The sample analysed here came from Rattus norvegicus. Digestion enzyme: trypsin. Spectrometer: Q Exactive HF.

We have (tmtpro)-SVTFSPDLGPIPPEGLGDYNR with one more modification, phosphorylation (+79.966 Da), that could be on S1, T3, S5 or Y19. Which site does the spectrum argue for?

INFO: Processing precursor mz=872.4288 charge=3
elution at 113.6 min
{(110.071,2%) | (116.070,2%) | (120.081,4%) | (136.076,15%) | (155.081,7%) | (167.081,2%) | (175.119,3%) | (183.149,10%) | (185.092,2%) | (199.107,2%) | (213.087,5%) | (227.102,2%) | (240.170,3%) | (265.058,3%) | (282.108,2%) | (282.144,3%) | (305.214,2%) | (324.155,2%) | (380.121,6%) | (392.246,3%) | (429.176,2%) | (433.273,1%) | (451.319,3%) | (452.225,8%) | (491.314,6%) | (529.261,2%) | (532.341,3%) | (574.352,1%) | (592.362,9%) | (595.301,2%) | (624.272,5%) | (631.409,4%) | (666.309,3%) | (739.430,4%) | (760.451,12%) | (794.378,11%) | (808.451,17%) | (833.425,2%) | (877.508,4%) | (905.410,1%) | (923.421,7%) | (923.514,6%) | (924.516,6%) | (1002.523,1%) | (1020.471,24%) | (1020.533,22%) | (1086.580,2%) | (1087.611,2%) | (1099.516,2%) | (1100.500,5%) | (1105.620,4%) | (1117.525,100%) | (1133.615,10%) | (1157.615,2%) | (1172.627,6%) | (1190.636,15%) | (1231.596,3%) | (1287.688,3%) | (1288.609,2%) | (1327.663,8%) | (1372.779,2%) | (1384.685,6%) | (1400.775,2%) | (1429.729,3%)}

The site that agrees with b3 at 592.362 and b4 at 739.430 is S5 and not T3. Supporting ion data: b2 at 491.314, b3 at 592.362 and b4 at 739.430. Fit: S5, not S1. Agreement with y7 at 794.378, y9 at 1020.471 and y10 at 1117.525 is found for S5 but not for Y19. (tmtpro)-SVTFS(ph)PDLGPIPPEGLGDYNR, with S5 as the site.

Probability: 99%
Fragment ions: y10 at 1117.525, y9 at 1020.471, b7-H3PO4 at 1020.533, b5-H3PO4 at 808.451, b9-H3PO4 at 1190.636, imm. Y at 136.076, y7 at 794.378, b8-H3PO4 at 1133.615, b3 at 592.362, y3 at 452.225, y12 at 1327.663, y8 at 923.421, internal GP at 155.081, y13 at 1384.685, b2 at 491.314, internal PD at 213.087, y5 at 624.272, b7-H2O at 1100.500, imm. F at 120.081, b4 at 739.430, b1 at 392.246, y1 at 175.119, b8 at 1231.596, b10-H3PO4 at 1287.688, internal S(ph)P at 265.058, internal PE at 227.102, b9 at 1288.609, internal PE-CO at 199.107, b11-H3PO4 at 1400.775, internal PD-CO at 185.092, cleaved tag at 305.214, y10-H2O at 1099.516, internal PPE at 324.155, y8-H2O at 905.410, b3-H2O at 574.352